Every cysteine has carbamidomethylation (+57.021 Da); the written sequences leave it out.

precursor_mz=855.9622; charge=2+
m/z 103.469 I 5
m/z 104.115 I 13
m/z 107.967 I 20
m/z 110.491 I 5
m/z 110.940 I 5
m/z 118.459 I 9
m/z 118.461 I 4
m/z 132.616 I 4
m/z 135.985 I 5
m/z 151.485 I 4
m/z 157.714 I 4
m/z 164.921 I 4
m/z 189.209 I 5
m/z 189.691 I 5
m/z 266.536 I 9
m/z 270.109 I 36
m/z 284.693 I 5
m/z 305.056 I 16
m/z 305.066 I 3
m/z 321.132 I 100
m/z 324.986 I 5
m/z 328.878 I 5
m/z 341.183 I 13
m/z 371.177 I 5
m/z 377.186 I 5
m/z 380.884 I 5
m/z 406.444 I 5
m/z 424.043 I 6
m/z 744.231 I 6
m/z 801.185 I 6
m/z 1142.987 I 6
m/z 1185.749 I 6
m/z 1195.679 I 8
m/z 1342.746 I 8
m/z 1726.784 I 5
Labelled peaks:
ion	m/z
b3	270.109
y12	1342.746
Sequence: DPGVPNSAPFKEALLR
Confidence: 60%

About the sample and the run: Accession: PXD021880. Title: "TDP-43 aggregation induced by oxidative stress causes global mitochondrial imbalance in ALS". Sampled organism(s): Mus musculus. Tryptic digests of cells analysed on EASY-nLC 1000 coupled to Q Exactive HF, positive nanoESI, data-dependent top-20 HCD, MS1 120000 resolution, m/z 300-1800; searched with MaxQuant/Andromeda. The protein sample was treated with trypsin for digestion. Spectrometer: Q Exactive HF. Peaks come from MaxQuant's processed lists, in which most multiply charged fragments are given as 1+.